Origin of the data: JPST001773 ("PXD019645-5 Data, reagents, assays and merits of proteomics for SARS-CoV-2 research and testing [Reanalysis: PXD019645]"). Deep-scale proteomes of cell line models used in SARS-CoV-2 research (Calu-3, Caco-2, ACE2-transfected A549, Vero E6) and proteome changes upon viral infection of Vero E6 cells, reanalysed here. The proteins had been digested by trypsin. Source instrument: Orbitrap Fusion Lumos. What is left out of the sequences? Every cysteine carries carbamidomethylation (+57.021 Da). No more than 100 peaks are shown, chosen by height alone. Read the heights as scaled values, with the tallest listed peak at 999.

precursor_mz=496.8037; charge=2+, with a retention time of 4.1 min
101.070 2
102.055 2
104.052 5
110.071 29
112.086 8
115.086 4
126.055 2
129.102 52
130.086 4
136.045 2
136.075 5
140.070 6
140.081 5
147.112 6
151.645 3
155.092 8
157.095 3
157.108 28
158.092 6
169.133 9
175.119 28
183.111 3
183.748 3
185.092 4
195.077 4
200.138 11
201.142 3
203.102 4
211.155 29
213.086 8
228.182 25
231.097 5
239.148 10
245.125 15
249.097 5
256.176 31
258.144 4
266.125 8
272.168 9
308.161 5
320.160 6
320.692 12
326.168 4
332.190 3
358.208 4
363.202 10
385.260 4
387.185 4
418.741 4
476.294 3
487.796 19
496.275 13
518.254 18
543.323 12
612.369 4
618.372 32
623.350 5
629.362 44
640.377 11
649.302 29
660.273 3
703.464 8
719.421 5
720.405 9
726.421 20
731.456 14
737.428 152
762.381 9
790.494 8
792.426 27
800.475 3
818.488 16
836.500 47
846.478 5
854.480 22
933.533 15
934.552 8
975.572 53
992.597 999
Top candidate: RVPPPALSR - secure, 99%
Chemical formula: C44H77N15O11
Explained intensity: 74%
Bonds covered: 7 of 8
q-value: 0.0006
Measured neutral mass: 991.593 Da
Order not shown by the fragments: P5-A6
What each peak is: imm. R-NH3 (112.09); y1-H2O+ (157.11); y1-NH3+ (158.09); y1+ (175.12); a2+ (228.18); b2-NH3+ (239.15); y2-NH3+ (245.13); b2+ (256.18); y5++ (272.17); y6++ (320.69); y3-NH3+ (358.21); int. PPPA (363.20); precursor-H2O++ (487.80); y5+ (543.32); b6+ (618.37); y6-NH3+ (623.35); y6+ (640.38); a7+ (703.46); y7-H2O+ (719.42); y7-NH3+ (720.41); b7+ (731.46); y7+ (737.43); a8+ (790.49); b8-H2O+ (800.48); b8+ (818.49); y8+ (836.50); precursor+ (992.60)